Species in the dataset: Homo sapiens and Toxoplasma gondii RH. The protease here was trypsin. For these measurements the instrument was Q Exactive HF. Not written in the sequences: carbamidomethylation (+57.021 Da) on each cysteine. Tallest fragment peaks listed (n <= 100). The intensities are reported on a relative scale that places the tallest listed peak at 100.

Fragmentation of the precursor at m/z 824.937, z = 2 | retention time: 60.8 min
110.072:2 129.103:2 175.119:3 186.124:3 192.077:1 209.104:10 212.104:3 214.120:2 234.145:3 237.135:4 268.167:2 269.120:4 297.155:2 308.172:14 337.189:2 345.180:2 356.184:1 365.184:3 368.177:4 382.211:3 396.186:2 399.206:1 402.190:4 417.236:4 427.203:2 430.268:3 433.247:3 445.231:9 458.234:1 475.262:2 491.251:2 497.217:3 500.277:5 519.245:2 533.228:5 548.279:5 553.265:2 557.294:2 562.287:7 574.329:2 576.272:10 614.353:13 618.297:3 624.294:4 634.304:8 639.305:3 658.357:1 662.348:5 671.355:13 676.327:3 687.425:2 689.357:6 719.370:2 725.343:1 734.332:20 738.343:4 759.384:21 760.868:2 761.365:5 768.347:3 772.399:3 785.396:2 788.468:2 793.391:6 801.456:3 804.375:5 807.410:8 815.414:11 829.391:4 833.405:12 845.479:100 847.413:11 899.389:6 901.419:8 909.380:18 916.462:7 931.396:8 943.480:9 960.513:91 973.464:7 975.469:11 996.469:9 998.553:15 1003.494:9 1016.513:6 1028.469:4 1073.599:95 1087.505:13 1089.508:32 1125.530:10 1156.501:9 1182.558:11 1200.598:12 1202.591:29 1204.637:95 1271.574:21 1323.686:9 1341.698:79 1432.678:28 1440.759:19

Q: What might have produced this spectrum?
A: AHVHMLN(+0.98)GTLVATQR (99%)

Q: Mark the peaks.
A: 845.479 -> y8, 1204.637 -> y11, 1073.599 -> y10, 960.513 -> y9, 1341.698 -> y12, 1440.759 -> y13, 308.172 -> b3, 671.355 -> y12(2+), 209.104 -> b2, 576.272 -> b5, 1323.686 -> y12-18, 445.231 -> b4, 943.480 -> y9-17, 689.357 -> b6, 548.279 -> a5, 804.375 -> b7, 662.348 -> y12-18(2+), 368.177 -> internal VHM, 417.236 -> a4, 237.135 -> internal HV, 175.119 -> y1, 497.217 -> internal HMLN(+0.98), 574.329 -> y5, 475.262 -> y4, 788.468 -> y7, 110.072 -> H immonium, 458.234 -> y4-17

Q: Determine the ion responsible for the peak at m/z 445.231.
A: The peak at m/z 445.231 is the ion b4, which here means the first 4 residues (AHVH), charge 1+.

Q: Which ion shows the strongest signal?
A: m/z 845.479 is identified as y8, representing the last 8 residues (GTLVATQR), charge 1+.

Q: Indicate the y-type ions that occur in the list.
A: y1, y4, y5, y7, y8, y9, y10, y11, y12 and y13.